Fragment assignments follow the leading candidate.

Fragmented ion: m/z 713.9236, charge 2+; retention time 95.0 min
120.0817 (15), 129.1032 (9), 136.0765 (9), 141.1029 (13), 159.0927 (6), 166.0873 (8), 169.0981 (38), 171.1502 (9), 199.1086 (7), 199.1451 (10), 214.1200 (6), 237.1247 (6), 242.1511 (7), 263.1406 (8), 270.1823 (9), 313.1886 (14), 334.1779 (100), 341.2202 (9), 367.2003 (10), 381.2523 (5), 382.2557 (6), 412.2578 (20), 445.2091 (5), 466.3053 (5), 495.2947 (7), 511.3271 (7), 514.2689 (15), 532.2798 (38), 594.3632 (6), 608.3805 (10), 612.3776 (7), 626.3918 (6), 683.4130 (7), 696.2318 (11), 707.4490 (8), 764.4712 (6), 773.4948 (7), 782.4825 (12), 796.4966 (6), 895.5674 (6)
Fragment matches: y(1) 166.0873 | y(2) 237.1247 | y(3) 334.1779 | y(5) 532.2798 | b(2) 199.1451 | b(3) 270.1823 | b(4) 341.2202 | b(5) 412.2578 | b(6) 511.3271 | b(7) 612.3776 | b(9) 782.4825 | b(10) 895.5674 | y(5)-H2O 514.2689 | b(7)-H2O 594.3632 | b(8)-H2O 707.4490 | b(9)-H2O 764.4712 | a(2) 171.1502 | internal-PA-CO 141.1029 | internal-PA 169.0981 | internal-PT 199.1086 | internal-AAA 214.1200 | internal-VAA 242.1511 | internal-VAAA 313.1886 | internal-PTPA 367.2003 | internal-LGIP 381.2523 | imm. F 120.0817
Leading candidate: VVAAAVTLGIPTPAF (almost certain)
Precursor mass error: +6.7 ppm
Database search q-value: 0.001
Precursor neutral mass: 1425.833 Da
Cleavage: one end was not made by the enzyme

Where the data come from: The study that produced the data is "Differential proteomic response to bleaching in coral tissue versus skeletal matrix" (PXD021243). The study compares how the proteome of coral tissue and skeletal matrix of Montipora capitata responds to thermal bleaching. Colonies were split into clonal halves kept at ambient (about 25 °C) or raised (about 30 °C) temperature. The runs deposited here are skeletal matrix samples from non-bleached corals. Recorded for this sample: organism: Montipora capitata; material: skeletal matrix; treatment: non-bleached. For digestion, trypsin was used. MS2 spectra: HCD, acquired on Q Exactive.